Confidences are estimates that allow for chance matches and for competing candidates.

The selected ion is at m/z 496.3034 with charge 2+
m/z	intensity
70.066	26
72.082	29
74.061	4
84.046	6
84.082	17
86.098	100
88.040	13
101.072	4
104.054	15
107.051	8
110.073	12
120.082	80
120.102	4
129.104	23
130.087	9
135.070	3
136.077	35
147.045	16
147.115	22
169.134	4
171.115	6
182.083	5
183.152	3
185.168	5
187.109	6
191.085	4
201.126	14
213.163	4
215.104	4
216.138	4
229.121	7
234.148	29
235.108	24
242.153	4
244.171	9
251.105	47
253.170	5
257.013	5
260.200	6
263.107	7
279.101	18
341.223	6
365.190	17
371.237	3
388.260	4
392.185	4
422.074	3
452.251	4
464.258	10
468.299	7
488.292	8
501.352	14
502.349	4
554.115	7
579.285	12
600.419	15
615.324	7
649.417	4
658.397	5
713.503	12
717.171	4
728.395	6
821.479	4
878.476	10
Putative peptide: DYLVIQIK (likely)
Precursor neutral mass: 990.592 Da
Fragment matches: V immonium at 72.082 | Q-NH3 immonium at 84.046 | K-NH3 immonium at 84.082 | L/I immonium at 86.098 | a(1) at 88.040 | Q immonium at 101.072 | y(1)-H2O at 129.104 | y(1)-NH3 at 130.087 | Y immonium at 136.077 | y(1) at 147.115 | a(2) at 251.105 | y(2) at 260.200 | b(2) at 279.101 | internal VIQ at 341.223 | y(3)-NH3 at 371.237 | y(3) at 388.260 | b(3) at 392.185 | y(4) at 501.352 | y(5) at 600.419 | y(6) at 713.503

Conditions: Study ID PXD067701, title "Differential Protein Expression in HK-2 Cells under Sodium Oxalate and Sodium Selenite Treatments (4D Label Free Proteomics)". The sample was sourced from Homo sapiens. Urea lysis, FASP trypsin digestion; nanoLC (EASY nLC 1200, 30 cm C18, 150 min gradient) on Q Exactive HF-X, data-dependent acquisition, HCD top 60. The sample: strain: HK-2; material: cells; treatment: sodium oxalate. Proteins were subjected to digestion with trypsin. Peptide fragmentation: HCD.